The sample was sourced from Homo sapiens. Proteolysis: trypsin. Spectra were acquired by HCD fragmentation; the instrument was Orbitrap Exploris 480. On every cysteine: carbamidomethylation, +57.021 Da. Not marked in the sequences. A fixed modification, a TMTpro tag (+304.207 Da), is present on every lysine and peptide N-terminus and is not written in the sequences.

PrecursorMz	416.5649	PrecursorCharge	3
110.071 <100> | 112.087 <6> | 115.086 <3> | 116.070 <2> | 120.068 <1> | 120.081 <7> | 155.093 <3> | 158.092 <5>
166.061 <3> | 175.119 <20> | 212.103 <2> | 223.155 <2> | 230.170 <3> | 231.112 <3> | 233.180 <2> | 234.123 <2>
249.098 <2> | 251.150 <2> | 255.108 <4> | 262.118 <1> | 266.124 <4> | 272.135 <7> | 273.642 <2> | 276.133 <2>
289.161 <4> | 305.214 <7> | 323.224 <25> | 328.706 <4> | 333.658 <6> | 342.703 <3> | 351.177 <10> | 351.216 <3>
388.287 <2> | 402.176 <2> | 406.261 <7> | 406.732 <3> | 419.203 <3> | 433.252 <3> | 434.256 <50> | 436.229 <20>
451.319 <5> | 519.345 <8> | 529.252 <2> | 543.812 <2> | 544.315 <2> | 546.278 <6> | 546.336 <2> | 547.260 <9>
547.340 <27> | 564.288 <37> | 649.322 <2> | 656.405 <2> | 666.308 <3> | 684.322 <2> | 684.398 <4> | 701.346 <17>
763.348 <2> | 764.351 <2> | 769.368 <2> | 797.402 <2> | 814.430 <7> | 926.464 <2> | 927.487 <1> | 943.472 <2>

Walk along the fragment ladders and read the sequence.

Converting the precursor at m/z 416.5649 (3+) to neutral mass gives 1246.673 Da.

y series, C-terminal end first, starting from the mass of water plus a proton (19.018):
y1 175.119: +156.101 = R
y2 289.161: +114.042 = N
y3 436.229: +147.068 = F
y4 564.288: +128.059 = Q
y5 701.346: +137.058 = H
y6 814.430: +113.084 = L/I
Taking the last y ion from MH+ leaves 433.25 = E with the terminal +304.21

The b series is read from the N-terminus and starts from a proton (1.007):
b1 434.256: +433.249 = E with the terminal +304.21
b2 547.340: +113.084 = L/I
b3 684.398: +137.058 = H

Record: peptide EIHQFNR, matched; mass 1246.674 Da, calculated. These steps cannot tell L from I.

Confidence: almost certain, 99%
Matched peaks: imm(H) 110.071; imm(R-NH3) 112.087; imm(F) 120.081; y1-NH3 158.092; y1 175.119; int. IH-CO 223.155; int. FN-CO 234.123; int. IH 251.150; int. FN 262.118; int. HQ 266.124; y2-NH3 272.135; int. QF 276.133; y2 289.161; tag ion 305.214; b3++ 342.703; y5++ 351.177; a1 406.261; b4++ 406.732; y3-NH3 419.203; b1 434.256; y3 436.229; a2 519.345; y4-H2O 546.278; y4-NH3 547.260; b2 547.340; y4 564.288; a3 656.405; y5-NH3 684.322; b3 684.398; y5 701.346; y6-NH3 797.402; y6 814.430